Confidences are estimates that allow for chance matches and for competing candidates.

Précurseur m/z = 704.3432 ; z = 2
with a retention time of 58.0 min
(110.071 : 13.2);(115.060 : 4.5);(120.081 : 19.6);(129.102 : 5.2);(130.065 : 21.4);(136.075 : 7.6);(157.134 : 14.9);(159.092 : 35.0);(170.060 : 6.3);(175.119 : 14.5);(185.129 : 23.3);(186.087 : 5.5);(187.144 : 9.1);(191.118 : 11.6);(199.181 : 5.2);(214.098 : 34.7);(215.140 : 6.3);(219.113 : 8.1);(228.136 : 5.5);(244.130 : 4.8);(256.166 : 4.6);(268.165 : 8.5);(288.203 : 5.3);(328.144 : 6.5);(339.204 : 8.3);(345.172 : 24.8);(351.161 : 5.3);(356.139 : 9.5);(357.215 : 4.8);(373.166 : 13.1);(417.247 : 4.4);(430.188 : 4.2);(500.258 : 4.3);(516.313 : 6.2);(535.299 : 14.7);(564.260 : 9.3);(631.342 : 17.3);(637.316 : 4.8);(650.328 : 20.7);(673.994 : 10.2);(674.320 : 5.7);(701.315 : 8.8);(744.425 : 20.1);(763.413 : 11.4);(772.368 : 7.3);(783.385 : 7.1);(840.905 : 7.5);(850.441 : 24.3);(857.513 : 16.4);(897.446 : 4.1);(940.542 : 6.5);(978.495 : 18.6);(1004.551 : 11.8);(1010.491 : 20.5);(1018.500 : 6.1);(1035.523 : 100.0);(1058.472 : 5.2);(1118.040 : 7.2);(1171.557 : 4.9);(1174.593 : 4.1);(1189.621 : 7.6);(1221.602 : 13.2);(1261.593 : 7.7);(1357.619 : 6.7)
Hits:
* WWGQSIDNFVR (99%)
PTMs: none
Chemical formula: C66H90N18O17
Mass error: -0.9 ppm
Explained intensity: 42%
Neutral mass: 1406.672 Da
Residues the ladder does not order: N8-V10
Annotated peaks: 1035.523 [y9] | 159.092 [immonium W] | 345.172 [a2] | 850.441 [y7] | 650.328 [y5] | 120.081 [immonium F] | 978.495 [y8] | 535.299 [y4] | 175.119 [y1] | 1221.602 [y10] | 373.166 [b2] | 763.413 [y6] | 1018.500 [y9-NH3] | 186.087 [GQ internal] | 430.188 [b3]
Likely co-fragmented peptide: AFGQM(ox)LLDVELR, 2+, precursor 704.37. Ions: 219.113 [b2] | 288.203 [y2] | 417.247 [y3] | 516.313 [y4] | 631.342 [y5] | 744.425 [y6] | 857.513 [y7] | 1004.551 [y8] | 1189.621 [y10]

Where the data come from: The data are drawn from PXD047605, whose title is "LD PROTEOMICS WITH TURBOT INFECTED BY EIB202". Species: Scophthalmus maximus. Sample conditions: material: liver lipid droplets; time: 48 hours post-injection; treatment: PBS injection (control). Proteins were cut into peptides with trypsin. The mass spectrometer used was Q Exactive HF, with HCD as the fragmentation method.